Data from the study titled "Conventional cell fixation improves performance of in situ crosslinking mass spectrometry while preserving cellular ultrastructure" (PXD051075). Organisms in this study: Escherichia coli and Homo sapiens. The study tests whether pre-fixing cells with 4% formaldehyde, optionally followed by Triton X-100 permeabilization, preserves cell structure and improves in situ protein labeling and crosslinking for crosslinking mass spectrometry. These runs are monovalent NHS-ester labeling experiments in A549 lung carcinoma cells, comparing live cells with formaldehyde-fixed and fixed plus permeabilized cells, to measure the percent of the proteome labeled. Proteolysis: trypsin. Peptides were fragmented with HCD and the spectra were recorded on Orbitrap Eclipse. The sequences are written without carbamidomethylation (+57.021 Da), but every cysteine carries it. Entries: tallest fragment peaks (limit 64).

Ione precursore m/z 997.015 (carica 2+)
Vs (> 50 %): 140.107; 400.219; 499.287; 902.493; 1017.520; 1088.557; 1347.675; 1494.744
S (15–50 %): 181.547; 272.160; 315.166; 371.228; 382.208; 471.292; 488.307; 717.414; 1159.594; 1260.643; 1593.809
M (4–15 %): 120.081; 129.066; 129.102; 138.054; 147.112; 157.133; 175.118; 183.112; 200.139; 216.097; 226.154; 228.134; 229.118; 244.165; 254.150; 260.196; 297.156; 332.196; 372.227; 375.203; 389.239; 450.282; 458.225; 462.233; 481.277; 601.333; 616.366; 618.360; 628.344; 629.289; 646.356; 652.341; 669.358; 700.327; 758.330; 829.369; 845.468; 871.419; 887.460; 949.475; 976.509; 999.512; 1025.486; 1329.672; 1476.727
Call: K[+56.0262]SQVFSTAADGQTQVEIK, 90%
Theoretical neutral mass: 1992.0164 Da
Intensity explained: 83%
Species: Homo sapiens
Order not shown by the fragments: K1-S2
Peak assignments: 120.081 (imm(F)), 129.102 (y1-H2O), 147.112 (y1), 157.133 (a1), 200.139 (int. QV-CO), 216.097 (int. SQ), 228.134 (int. QV), 229.118 (int. VE), 244.165 (a2), 254.150 (b2-H2O), 260.196 (y2), 272.160 (b2), 297.156 (int. SQV-H2O), 315.166 (int. SQV), 371.228 (y3-H2O), 372.227 (a3), 375.203 (int. QVF), 382.208 (b3-H2O), 389.239 (y3), 400.219 (b3), 458.225 (int. TQVE), 462.233 (int. SQVF), 471.292 (a4), 481.277 (b4-H2O), 488.307 (y4), 499.287 (b4), 616.366 (y5), 618.360 (a5), 628.344 (b5-H2O), 646.356 (b5), 717.414 (y6), 845.468 (y7), 887.460 (b8-H2O), 902.493 (y8), 976.509 (b9), 999.512 (y9-H2O), 1017.520 (y9), 1088.557 (y10), 1159.594 (y11), 1260.643 (y12), 1329.672 (y13-H2O), 1347.675 (y13), 1476.727 (y14-H2O), 1494.744 (y14), 1593.809 (y15)